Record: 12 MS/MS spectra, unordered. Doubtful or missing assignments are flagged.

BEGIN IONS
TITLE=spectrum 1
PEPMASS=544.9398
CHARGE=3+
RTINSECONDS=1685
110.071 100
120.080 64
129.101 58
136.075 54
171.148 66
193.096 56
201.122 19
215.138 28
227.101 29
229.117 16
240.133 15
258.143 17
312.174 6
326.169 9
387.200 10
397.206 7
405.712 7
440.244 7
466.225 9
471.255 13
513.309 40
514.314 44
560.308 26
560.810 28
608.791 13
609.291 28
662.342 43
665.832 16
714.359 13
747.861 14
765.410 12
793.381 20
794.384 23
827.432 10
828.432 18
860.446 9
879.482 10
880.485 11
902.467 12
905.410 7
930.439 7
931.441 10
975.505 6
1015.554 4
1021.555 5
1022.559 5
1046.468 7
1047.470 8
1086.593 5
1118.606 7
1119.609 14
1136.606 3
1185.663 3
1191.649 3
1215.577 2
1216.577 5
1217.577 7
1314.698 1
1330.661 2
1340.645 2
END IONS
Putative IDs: unassigned
Observed mass: 1631.798 Da

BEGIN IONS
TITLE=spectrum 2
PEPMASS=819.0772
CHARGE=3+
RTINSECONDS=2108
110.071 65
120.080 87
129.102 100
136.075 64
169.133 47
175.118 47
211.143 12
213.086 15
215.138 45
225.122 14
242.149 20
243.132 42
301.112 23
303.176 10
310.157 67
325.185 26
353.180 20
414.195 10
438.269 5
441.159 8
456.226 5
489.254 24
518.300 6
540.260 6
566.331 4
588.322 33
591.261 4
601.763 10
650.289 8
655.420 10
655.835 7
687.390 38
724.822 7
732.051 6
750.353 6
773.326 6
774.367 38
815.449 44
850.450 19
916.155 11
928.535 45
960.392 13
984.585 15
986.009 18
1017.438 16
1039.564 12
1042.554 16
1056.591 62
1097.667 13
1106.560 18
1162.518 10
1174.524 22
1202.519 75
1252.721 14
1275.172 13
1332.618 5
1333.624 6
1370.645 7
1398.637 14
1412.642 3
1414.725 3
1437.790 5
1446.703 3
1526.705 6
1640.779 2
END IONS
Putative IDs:
1. LEMWERGN[+0.9840]GQPVQLQVVWQR selected as M+1 (0.90)
PTMs: deamidation on N8
Observed mass: 2454.210 Da (M+1 peak)
Residues the ladder does not order: L1-E2, M3-N8, G9-Q10
Explained peaks: 175.118: y1; 303.176: y2; 489.254: y3; 588.322: y4; 687.390: y5; 815.449: y6; 928.535: y7; 1056.591: y8; 1437.790: y12; 1106.560: y18²⁺; 243.132: b2; 1017.438: b8; 1202.519: b10; 601.763: b10²⁺; 650.289: b11²⁺; 1398.637: b12; 1526.705: b13; 1039.564: y8-NH3; 225.122: b2-H2O; 414.195: b6-H2O²⁺; 215.138: a2; 1174.524: a10; 1370.645: a12; 242.149: int(QL); 301.112: int(N[+0.9840]GQ); 325.185: int(QPV); 438.269: int(PVQL); 566.331: int(PVQLQ)

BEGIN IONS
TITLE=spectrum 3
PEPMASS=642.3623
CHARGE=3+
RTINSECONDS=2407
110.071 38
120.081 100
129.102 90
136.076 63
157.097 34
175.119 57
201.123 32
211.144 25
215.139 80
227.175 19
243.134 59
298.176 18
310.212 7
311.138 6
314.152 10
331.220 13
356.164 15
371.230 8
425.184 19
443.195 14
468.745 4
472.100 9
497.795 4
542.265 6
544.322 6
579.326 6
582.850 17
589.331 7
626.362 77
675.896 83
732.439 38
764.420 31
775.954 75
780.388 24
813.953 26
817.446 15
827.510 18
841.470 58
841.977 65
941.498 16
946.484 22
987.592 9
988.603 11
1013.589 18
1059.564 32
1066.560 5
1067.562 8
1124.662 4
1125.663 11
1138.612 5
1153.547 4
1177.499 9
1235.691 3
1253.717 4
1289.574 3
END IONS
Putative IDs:
1. ELMSLVSGLLQPVPERR selected as M+1 (0.99)
PTMs: none
Observed mass: 1924.065 Da (M+1 peak)
Residues the ladder does not order: E1-L2, G8-L9, L10-E15
Explained peaks: 175.119: y1; 331.220: y2; 497.795: y8²⁺; 582.850: y10²⁺; 626.362: y11²⁺; 675.896: y12²⁺; 732.439: y13²⁺; 775.954: y14²⁺; 841.470: y15²⁺; 243.134: b2; 356.164: b3-H2O; 443.195: b4-H2O; 215.139: a2; 201.123: int(SL); 227.175: int(LL); 371.230: int(SGLL); 579.326: int(PVPER); 841.977: y15²⁺ iso1

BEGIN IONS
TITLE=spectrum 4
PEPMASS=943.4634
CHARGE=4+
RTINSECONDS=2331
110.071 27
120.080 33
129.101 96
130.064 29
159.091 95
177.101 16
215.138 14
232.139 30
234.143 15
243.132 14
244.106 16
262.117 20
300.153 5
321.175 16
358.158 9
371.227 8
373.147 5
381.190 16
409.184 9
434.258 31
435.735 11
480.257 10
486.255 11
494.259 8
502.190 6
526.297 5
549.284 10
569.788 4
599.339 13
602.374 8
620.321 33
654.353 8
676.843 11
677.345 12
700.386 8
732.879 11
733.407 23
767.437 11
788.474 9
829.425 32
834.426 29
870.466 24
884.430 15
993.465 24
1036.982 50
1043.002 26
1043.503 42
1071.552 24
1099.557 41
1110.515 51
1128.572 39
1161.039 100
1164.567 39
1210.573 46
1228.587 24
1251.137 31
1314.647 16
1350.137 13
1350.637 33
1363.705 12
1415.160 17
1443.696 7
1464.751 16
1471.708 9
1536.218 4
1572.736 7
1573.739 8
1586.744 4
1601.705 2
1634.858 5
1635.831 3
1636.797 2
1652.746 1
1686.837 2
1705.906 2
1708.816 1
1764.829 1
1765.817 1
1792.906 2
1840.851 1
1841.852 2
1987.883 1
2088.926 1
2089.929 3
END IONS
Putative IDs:
1. KIEDLTELEGWEELEDN[+0.9840]EKEQITQHIADLSSK (0.45)
2. KIEDLTELEGWEELEDNEKEQITQHIADLSSK selected as M+1 (0.30)
3. KIEDLTELEGWEELEDNEKEQ[+0.9840]ITQHIADLSSK (0.10)
Observed mass: 3769.824 Da
Explained peaks for the leading candidate: 234.143: y2; 321.175: y3; 434.258: y4; 549.284: y5; 620.321: y6; 733.407: y7; 870.466: y8; 435.735: y8²⁺; 1099.557: y10; 1043.503: y18²⁺; 1164.567: y20²⁺; 1350.637: y23²⁺; 1415.160: y24²⁺; 1471.708: y25²⁺; 1536.218: y26²⁺; 1586.744: y27²⁺; 371.227: b3; 486.255: b4; 599.339: b5; 700.386: b6; 829.425: b7; 1071.552: b9; 1128.572: b10; 1314.647: b11; 1443.696: b12; 1572.736: b13; 129.101: y1-H2O; 215.138: int(LT); 243.132: int(IE); 244.106: int(GW); 300.153: int(LEG); 358.158: int(IED); 373.147: int(EGW); 480.257: int(ITQH); 502.190: int(EGWE); 110.071: H immonium; 159.091: W immonium; 1573.739: b13 iso1

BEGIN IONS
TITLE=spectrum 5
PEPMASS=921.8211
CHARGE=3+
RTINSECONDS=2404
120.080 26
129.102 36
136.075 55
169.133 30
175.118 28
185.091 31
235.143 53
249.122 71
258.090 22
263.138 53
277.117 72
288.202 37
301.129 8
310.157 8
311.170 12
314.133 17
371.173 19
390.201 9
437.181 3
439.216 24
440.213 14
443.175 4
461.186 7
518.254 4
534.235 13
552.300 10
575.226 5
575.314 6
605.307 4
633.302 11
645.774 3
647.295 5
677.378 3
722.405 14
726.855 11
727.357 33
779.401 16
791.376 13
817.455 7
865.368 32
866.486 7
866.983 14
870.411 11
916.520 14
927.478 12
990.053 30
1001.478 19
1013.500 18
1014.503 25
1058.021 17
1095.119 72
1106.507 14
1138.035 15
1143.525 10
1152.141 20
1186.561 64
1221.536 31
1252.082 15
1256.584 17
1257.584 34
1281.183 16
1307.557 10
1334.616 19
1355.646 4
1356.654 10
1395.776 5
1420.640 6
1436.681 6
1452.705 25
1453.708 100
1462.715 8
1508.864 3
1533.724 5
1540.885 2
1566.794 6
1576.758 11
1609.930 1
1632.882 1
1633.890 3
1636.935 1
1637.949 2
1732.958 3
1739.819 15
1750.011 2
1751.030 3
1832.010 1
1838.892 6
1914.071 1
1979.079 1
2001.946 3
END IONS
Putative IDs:
1. TTEENPIFVVSREPLN[+0.9840]TIGLIYEK (0.80)
Observed mass: 2762.441 Da
Explained peaks: 439.216: y3; 552.300: y4; 722.405: y6; 1633.890: y14; 817.455: y14²⁺; 1732.958: y15; 866.983: y15²⁺; 1832.010: y16; 916.520: y16²⁺; 1979.079: y17; 990.053: y17²⁺; 1095.119: y19²⁺; 1152.141: y20²⁺; 1281.183: y22²⁺; 461.186: b4; 575.226: b5; 129.102: y1-H2O; 185.091: b2-H2O; 314.133: b3-H2O; 443.175: b4-H2O; 1013.500: b9-H2O; 1356.654: b12-NH3; 120.080: F immonium; 136.075: Y immonium

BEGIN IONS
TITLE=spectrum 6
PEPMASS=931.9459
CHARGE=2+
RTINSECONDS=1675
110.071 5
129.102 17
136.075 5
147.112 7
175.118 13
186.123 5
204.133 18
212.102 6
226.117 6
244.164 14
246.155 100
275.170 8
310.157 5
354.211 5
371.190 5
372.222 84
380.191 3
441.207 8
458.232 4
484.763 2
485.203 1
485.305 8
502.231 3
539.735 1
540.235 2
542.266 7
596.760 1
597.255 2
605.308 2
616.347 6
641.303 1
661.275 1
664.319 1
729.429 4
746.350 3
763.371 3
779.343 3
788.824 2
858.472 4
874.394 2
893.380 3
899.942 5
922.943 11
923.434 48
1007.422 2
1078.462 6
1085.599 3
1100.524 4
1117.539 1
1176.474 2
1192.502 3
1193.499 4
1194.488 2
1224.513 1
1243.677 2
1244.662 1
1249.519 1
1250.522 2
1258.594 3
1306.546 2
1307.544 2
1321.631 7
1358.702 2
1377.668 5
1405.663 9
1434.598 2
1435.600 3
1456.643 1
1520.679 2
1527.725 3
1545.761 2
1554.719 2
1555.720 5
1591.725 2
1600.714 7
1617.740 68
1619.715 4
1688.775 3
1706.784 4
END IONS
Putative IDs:
1. RQQEGFK[+226.0776]GTFPDAR (0.90)
PTMs: biotinylation on K7
Observed mass: 1861.877 Da
Residues the ladder does not order: Q2-E4, G5-F6, G8-T9, P11-D12
Explained peaks: 175.118: y1; 246.155: y2; 458.232: y4; 763.371: y7; 1117.539: y8; 1321.631: y10; 1706.784: y13; 542.266: b4; 746.350: b6; 1100.524: b7; 1258.594: b9; 1405.663: b10; 1617.740: b12; 1688.775: b13; 441.207: y4-NH3; 1600.714: b12-NH3; 1377.668: a10; 922.943: precursor-H2O²⁺; 923.434: precursor-NH3²⁺

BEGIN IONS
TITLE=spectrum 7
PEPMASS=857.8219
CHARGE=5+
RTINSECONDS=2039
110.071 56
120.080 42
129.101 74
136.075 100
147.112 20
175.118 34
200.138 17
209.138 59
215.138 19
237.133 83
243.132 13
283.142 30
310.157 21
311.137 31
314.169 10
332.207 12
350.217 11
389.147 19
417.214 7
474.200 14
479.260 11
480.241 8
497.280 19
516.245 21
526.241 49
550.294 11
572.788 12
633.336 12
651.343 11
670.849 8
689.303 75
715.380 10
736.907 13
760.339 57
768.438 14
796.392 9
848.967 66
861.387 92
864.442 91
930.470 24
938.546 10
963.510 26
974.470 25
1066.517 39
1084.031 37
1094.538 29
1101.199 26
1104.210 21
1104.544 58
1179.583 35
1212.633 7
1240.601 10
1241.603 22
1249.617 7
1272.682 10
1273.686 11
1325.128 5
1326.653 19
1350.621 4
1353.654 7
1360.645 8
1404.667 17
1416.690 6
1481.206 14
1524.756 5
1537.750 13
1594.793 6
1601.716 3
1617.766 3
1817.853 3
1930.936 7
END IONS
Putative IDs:
1. HVLEATYGINIITPREDEDPHRPPTSEELLTAYGYMR selected as M+1 (0.30)
2. HVLEATYGIN[+0.9840]IITPREDEDPHRPPTSEELLTAYGYMR (0.05)
Observed mass: 4284.073 Da (M+1 peak)
Explained peaks for the leading candidate: 175.118: y1; 526.241: y4; 689.303: y5; 760.339: y6; 861.387: y7; 974.470: y8; 237.133: b2; 350.217: b3; 479.260: b4; 550.294: b5; 651.343: b6; 1084.031: b19²⁺; 1066.517: b28³⁺; 1104.210: b29³⁺; 332.207: b3-H2O; 633.336: b6-H2O; 796.392: b7-H2O; 209.138: a2; 215.138: int(IT); 243.132: int(LE); 314.169: int(LEA); 110.071: H immonium; 136.075: Y immonium; 1104.544: b29³⁺ iso1

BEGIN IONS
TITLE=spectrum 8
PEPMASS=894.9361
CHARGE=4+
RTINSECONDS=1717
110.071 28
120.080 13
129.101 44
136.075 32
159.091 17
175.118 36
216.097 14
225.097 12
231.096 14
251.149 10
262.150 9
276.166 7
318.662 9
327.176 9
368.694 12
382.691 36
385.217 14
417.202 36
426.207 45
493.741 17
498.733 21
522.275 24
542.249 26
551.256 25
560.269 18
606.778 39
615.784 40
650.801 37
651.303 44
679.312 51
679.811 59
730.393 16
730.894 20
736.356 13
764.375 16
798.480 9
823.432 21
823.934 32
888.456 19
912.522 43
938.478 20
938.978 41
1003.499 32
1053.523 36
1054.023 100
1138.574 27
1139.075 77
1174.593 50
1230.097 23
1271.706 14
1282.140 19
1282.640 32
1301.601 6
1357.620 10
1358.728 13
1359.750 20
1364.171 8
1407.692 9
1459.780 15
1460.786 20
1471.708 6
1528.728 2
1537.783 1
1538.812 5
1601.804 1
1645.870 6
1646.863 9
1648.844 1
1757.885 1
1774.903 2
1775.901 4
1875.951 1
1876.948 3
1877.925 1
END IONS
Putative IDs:
1. RVEHNQSYSQAGITETEWTSGSSKGGPLQALTR selected as M+1 (0.45)
2. RVEHNQSYSQ[+0.9840]AGITETEWTSGSSKGGPLQALTR (0.40)
Observed mass: 3575.715 Da (M+1 peak)
Explained peaks for the leading candidate: 175.118: y1; 276.166: y2; 798.480: y7; 912.522: y9; 1271.706: y13; 1358.728: y14; 1459.780: y15; 730.393: y15²⁺; 1645.870: y16; 823.432: y16²⁺; 1774.903: y17; 1875.951: y18; 938.478: y18²⁺; 1053.523: y20²⁺; 1138.574: y22²⁺; 385.217: b3; 522.275: b4; 318.662: b5²⁺; 764.375: b6; 382.691: b6²⁺; 426.207: b7²⁺; 551.256: b9²⁺; 650.801: b11²⁺; 1357.620: b12; 679.312: b12²⁺; 1757.885: y17-NH3; 120.080: b2-NH3²⁺; 417.202: b7-H2O²⁺; 498.733: b8-H2O²⁺; 542.249: b9-H2O²⁺; 216.097: int(QS); 231.096: int(TE); 110.071: H immonium; 136.075: Y immonium; 159.091: W immonium; 651.303: b11²⁺ iso1; 679.811: b12²⁺ iso1; 730.894: y15²⁺ iso1; 823.934: y16²⁺ iso1; 938.978: y18²⁺ iso1; 1054.023: y20²⁺ iso1; 1139.075: y22²⁺ iso1; 1460.786: y15 iso1; 1646.863: y16 iso1; 1775.901: y17 iso1; 1876.948: y18 iso1

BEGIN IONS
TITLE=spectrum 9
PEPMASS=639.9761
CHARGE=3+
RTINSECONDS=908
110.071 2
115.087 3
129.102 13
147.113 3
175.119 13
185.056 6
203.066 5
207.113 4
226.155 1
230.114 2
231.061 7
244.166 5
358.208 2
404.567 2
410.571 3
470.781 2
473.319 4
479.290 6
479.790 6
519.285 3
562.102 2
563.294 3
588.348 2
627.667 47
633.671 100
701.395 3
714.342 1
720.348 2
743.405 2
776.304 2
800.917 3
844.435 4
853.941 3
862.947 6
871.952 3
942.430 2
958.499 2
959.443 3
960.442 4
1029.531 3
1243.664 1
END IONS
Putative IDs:
1. DDSN[+0.9840]NKTLAEQNTKNPK (0.90)
2. DDSNN[+0.9840]KTLAEQNTKNPK (0.05)
PTMs: deamidation on N4
Observed mass: 1916.906 Da
Residues the ladder does not order: N5-K6, E10-Q11, N12-K14
Explained peaks for the leading candidate: 147.113: y1; 244.166: y2; 358.208: y3; 701.395: y6; 958.499: y8; 1029.531: y9; 1243.664: y11; 743.405: y13²⁺; 800.917: y14²⁺; 844.435: y15²⁺; 231.061: b2; 776.304: b7; 129.102: y1-H2O; 226.155: y2-H2O; 563.294: y10-NH3²⁺; 203.066: a2

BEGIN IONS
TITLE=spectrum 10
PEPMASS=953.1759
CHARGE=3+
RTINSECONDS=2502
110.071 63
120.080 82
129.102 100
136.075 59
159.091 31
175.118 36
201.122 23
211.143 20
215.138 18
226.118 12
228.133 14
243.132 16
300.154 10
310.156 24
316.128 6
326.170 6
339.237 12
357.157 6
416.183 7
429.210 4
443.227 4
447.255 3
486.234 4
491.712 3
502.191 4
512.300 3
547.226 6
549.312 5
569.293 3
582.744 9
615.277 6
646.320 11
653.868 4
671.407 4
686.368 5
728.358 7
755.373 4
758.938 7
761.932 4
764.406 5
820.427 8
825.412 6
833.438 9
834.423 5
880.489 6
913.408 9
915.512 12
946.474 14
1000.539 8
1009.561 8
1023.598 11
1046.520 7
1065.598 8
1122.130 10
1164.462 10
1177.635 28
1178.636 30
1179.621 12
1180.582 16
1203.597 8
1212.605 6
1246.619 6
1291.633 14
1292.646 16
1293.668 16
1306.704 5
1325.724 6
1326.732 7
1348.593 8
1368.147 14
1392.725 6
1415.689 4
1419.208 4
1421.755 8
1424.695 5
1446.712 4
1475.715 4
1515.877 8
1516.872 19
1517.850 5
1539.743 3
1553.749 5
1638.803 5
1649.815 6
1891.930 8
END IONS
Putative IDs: no reliable match
Observed mass: 2856.506 Da

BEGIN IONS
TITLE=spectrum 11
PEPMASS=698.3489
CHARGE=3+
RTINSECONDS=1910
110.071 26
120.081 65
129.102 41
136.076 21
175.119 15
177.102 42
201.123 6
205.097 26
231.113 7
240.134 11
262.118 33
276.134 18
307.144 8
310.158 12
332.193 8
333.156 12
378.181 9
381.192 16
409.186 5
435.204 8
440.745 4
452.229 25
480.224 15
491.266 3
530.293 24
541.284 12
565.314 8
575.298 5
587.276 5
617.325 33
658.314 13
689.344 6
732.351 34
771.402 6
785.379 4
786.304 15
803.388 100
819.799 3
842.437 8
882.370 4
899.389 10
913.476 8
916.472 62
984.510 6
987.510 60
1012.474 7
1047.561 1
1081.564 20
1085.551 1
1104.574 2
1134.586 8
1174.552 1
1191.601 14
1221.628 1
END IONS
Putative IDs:
1. DSDNK[+226.0776]ILPAAALASEHSK (0.70)
Observed mass: 2092.025 Da
Explained peaks: 587.276: y5; 658.314: y6; 771.402: y7; 842.437: y8; 913.476: y9; 984.510: y10; 1081.564: y11; 541.284: y11²⁺; 786.304: b5; 899.389: b6; 1012.474: b7; 129.102: y1-H2O; 177.102: y3-H2O²⁺; 882.370: b6-NH3; 110.071: H immonium

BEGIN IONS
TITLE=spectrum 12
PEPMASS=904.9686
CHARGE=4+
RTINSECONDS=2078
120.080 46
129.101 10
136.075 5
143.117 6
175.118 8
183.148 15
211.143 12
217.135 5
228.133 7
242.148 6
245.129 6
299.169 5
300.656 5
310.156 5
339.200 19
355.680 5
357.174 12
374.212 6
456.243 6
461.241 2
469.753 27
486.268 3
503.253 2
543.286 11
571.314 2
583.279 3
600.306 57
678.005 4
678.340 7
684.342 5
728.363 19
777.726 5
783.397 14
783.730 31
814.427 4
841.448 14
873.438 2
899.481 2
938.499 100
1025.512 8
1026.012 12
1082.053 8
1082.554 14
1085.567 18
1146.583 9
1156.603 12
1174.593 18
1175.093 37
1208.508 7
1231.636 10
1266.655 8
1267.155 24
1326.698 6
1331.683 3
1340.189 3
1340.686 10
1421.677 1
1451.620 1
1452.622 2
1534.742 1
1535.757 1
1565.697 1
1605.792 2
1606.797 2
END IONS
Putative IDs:
1. INEVKTEISVESK[+226.0776]HQTLQGLAFPLQPEAQR (0.50)
2. INEVK[+226.0776]TEISVESKHQTLQGLAFPLQPEAQR (0.20)
Observed mass: 3615.845 Da
Explained peaks for the leading candidate: 175.118: y1; 374.212: y3; 503.253: y4; 600.306: y5; 300.656: y5²⁺; 728.363: y6; 841.448: y7; 938.499: y8; 469.753: y8²⁺; 1085.567: y9; 543.286: y9²⁺; 1156.603: y10; 1326.698: y12; 228.133: b2; 357.174: b3; 456.243: b4; 814.427: b7; 1025.512: b16²⁺; 1082.053: b17²⁺; 1174.593: b19²⁺; 783.397: b19³⁺; 1266.655: b21²⁺; 1340.189: b22²⁺; 583.279: y5-NH3; 355.680: y6-H2O²⁺; 461.241: y8-NH3²⁺; 1331.683: b22-NH3²⁺; 183.148: int(PL-CO); 211.143: int(PL); 242.148: int(LQ); 299.169: int(LQG); 339.200: int(PLQ); 486.268: int(FPLQ); 120.080: F immonium; 783.730: b19³⁺ iso1; 1026.012: b16²⁺ iso1; 1082.554: b17²⁺ iso1; 1175.093: b19²⁺ iso1; 1267.155: b21²⁺ iso1

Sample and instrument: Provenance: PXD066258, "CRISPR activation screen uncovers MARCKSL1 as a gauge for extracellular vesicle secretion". The biological material was derived from Homo sapiens. The study asks how cells balance plasma membrane budding and late endosome fusion in extracellular vesicle release, following up a CRISPRa screen that identified MARCKSL1 as a regulator of CD63 surface display. These runs are gel bands from TurboID proximity biotinylation pull-downs used to find MARCKSL1 interaction partners in human cells. The digestion used trypsin. The data were collected using HCD fragmentation.